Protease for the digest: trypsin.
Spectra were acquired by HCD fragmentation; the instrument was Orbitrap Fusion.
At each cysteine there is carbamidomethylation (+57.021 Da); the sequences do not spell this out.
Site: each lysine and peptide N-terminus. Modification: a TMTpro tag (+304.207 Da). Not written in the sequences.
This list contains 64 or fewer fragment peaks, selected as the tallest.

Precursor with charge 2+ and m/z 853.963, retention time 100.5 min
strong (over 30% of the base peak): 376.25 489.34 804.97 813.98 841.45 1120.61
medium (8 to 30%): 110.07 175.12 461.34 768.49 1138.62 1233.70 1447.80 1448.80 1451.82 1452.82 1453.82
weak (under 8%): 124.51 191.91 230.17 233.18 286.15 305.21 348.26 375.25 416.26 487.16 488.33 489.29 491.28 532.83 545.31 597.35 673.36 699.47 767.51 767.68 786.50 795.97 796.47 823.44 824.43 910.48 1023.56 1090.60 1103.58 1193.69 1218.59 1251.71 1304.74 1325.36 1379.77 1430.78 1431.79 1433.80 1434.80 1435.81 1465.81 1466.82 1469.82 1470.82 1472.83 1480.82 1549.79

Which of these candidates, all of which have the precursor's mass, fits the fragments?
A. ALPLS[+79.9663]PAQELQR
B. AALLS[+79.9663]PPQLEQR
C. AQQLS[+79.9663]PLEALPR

The answer is ALPLS[+79.9663]PAQELQR, option A.

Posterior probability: 0.99
Fragment ions:
175.12  y1
286.15  y2-NH3
305.21  intact tag
348.26  a1
376.25  b1
416.26  y3
461.34  a2
489.34  b2
545.31  y4
673.36  y5
699.47  b4
768.49  b5-H3PO4
804.97  parent-H3PO4++
823.44  y7-H2O
824.43  y7-NH3
841.45  y7
910.48  y8-H3PO4
1023.56  y9-H3PO4
1120.61  y10-H3PO4
1193.69  b9-H3PO4
1218.59  y10
1233.70  y11-H3PO4